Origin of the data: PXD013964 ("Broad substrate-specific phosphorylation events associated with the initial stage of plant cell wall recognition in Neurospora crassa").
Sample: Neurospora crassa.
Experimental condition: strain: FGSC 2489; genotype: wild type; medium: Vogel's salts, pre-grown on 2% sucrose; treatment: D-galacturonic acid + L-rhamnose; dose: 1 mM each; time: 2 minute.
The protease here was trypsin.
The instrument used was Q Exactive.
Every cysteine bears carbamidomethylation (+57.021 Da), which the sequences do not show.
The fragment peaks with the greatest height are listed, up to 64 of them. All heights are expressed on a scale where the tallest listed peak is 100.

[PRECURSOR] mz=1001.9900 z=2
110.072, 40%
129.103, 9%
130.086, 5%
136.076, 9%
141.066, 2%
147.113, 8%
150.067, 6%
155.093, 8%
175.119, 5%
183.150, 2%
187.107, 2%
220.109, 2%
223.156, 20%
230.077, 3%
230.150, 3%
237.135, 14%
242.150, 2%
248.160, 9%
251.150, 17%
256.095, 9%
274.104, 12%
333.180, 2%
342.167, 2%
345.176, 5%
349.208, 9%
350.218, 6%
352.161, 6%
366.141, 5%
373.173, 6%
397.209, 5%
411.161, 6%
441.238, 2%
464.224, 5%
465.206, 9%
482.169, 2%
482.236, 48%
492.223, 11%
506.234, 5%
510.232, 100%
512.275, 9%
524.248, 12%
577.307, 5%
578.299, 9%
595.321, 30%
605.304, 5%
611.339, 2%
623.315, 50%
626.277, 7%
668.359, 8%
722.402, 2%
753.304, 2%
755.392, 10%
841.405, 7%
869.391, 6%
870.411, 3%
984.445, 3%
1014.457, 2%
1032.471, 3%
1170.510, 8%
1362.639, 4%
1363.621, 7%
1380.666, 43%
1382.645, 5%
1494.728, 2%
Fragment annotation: 110.07 -> imm(H) | 129.10 -> y(1)-H2O+ | 130.09 -> y(1)-NH3+ | 136.08 -> imm(Y) | 141.07 -> b(2)-H2O+ | 147.11 -> y(1)+ | 223.16 -> internal-HI-CO | 230.08 -> internal-ND | 230.15 -> y(2)-H2O+ | 237.14 -> internal-VH | 248.16 -> y(2)+ | 251.15 -> internal-HI | 256.10 -> b(3)-H2O+ | 274.10 -> b(3)+ | 345.18 -> a(4)+ | 349.21 -> y(3)+ | 350.22 -> internal-VHI | 352.16 -> internal-DVH | 373.17 -> b(4)+ | 397.21 -> internal-PLGE | 482.24 -> a(5)+ | 492.22 -> b(5)-H2O+ | 510.23 -> b(5)+ | 512.28 -> y(4)+ | 595.32 -> a(6)+ | 605.30 -> b(6)-H2O+ | 611.34 -> y(5)+ | 623.32 -> b(6)+ | 626.28 -> internal-PLGEND | 668.36 -> y(6)+ | 755.39 -> y(7)+ | 870.41 -> y(8)+ | 984.45 -> y(9)+ | 1170.51 -> y(11)+ | 1362.64 -> y(13)-H2O+ | 1363.62 -> y(13)-NH3+ | 1380.67 -> y(13)+
Best candidate: GTDVHIPLGENDSGVYTTK (confidence 0.99)
Elemental formula: C86H135N23O32
Precursor mass error: +0.5 ppm
Matched intensity: 82%
Bonds covered: 14 of 18
Protein: Branched-chain-amino-acid aminotransferase (NCU04292, Q1K779)
Taxon: Neurospora crassa
Neutral mass: 2001.965 Da
Order not fixed by the main ion series: G1-D3, P7-L8, G9-E10